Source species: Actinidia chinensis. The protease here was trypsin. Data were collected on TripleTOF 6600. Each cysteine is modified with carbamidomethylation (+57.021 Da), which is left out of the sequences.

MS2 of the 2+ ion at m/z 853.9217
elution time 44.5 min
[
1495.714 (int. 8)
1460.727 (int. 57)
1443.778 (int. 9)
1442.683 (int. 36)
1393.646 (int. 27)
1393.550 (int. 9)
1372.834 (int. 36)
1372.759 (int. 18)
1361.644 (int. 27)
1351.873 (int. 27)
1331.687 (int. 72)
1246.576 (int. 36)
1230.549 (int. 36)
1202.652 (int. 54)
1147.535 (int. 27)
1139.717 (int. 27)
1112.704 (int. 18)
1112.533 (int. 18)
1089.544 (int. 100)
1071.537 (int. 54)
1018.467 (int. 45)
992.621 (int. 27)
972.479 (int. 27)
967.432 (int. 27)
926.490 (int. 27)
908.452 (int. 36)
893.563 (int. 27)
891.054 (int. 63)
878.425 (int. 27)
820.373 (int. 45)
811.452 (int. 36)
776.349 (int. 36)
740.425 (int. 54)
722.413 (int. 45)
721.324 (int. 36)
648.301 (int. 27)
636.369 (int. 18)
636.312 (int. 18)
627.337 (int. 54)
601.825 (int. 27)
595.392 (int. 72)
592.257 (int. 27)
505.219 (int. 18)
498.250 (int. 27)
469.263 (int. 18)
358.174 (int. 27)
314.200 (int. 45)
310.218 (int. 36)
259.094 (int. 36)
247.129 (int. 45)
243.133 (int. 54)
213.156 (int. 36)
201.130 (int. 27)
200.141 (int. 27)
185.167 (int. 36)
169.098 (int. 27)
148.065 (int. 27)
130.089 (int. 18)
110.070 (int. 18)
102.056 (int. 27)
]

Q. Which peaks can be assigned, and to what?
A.
247.13: y2 +VE
505.22: y4 +EE
967.43: y8
1393.65: y12
627.34: b6
740.43: b7 +I
811.45: b8 +A
926.49: b9 +D
1089.54: b10 +Y
1202.65: b11 +L
1331.69: b12 +E
1460.73: b13 +E
722.41: b7-18
1071.54: b10-18
185.17: a2
102.06: imm(E)

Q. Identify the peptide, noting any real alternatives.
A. VLTPSEIADYLEEVE [very high]